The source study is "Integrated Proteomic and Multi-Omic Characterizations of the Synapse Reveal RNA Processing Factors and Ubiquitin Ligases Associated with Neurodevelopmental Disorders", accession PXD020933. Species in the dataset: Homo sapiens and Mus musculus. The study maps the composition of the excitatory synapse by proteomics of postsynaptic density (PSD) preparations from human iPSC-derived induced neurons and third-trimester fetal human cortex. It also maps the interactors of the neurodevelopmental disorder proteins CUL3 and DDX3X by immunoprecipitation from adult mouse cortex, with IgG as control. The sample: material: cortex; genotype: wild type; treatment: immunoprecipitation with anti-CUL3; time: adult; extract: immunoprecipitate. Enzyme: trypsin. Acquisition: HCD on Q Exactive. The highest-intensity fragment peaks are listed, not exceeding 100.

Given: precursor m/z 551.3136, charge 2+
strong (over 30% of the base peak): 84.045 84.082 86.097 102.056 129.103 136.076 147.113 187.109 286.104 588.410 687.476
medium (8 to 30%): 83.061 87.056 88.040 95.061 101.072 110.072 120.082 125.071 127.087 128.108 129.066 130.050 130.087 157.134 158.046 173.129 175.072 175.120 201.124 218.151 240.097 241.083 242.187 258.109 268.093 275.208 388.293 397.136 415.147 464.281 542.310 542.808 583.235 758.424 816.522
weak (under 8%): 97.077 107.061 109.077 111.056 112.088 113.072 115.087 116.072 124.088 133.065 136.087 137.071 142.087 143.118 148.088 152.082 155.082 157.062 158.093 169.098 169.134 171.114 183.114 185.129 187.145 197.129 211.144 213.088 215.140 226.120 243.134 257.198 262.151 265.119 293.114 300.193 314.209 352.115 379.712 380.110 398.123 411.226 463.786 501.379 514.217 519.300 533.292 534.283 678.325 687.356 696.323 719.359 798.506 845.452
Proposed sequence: (fo)-EQEVSILKK
Probability: 80%
Observed mass: 1100.613 Da
Peak assignments: 147.113 [y1+] | 275.208 [y2+] | 388.293 [y3+] | 501.379 [y4+] | 588.410 [y5+] | 687.476 [y6+] | 816.522 [y7+] | 158.046 [b1+] | 286.104 [b2+] | 415.147 [b3+] | 514.217 [b4+] | 129.103 [y1-H2O+] | 130.087 [y1-NH3+] | 257.198 [y2-H2O+] | 798.506 [y7-H2O+] | 463.786 [y8-H2O++] | 464.281 [y8-NH3++] | 268.093 [b2-H2O+] | 397.136 [b3-H2O+] | 398.123 [b3-NH3+] | 583.235 [b5-H2O+] | 696.323 [b6-H2O+] | 130.050 [a1+] | 258.109 [a2+] | 542.310 [precursor-H2O++] | 300.193 [int VSI] | 314.209 [int SIL] | 84.045 [immonium E-H2O] | 84.082 [immonium K-NH3] | 86.097 [immonium L/I] | 101.072 [immonium Q] | 102.056 [immonium E] | 542.808 [precursor-H2O++ isotope]